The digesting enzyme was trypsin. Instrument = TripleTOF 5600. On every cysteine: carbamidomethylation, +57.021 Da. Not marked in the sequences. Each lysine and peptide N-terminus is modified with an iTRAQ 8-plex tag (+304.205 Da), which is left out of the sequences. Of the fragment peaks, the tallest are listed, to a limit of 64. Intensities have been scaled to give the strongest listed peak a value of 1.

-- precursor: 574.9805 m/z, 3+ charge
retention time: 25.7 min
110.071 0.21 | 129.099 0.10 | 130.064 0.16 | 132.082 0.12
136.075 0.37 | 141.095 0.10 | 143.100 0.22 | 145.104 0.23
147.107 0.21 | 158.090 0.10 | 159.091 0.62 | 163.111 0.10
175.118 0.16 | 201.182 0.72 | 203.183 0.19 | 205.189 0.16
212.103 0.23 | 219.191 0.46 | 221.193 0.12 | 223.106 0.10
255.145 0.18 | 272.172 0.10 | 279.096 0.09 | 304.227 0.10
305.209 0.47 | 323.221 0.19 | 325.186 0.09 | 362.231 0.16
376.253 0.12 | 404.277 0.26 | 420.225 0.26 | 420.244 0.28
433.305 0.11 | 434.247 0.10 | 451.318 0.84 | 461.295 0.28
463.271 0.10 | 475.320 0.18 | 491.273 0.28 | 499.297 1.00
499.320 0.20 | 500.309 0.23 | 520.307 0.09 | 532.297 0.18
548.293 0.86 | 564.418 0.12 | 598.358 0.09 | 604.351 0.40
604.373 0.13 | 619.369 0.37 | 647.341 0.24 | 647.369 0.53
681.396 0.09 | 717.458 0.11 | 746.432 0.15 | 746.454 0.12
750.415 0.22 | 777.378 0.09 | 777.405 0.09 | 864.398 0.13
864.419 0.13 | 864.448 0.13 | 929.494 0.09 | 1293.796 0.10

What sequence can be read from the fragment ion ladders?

The neutral mass is 1721.920 Da for the 3+ precursor at m/z 574.9805.

y-ion series, C-terminus onward, starting at 19.018 (water plus a proton):
y1 175.118: +156.100 = R
y? 499.297: +324.179 = a stretch that the mass alone does not identify
y? 777.378: +278.081 = a gap that fits D + Y, or M + M(+15.99) (order open)
y? 864.419: +87.041 = S
Delta (MH+ - last y): 858.51 = a stretch that the mass alone does not identify

Start at 1.007 (a proton) and follow the b series from the N-terminus:
b1 420.244: +419.237 = D with the terminal +304.21
b2 491.273: +71.029 = A
b3 548.293: +57.020 = G
b4 647.369: +99.076 = V
b5 746.432: +99.063 = V

Given the precursor mass, the b ion at 746.432 and the y ion at 864.419 break bonds that are 113.08 apart: L/I

Result: DAGVVLS(278.081 Da)(324.179 Da)R, incomplete where a mass is shown. Each L may be isoleucine.

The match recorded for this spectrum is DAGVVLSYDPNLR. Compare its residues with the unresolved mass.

YD accounts for the 278.081 gap (calc. 278.090).
PNL accounts for the 324.179 gap (calc. 324.180).
The whole peptide comes to 1721.926 Da, against 1721.920 measured.

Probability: 99%
Peaks accounted for:
Imm-Y	136.075
y1-NH3+	158.090
y1+	175.118
int. PNL	325.186
b1+	420.244
b2+	491.273
y4+	499.297
a3+	520.307
b3+	548.293
a4+	619.369
b4+	647.369
b5+	746.432
y6+	777.378
y7+	864.419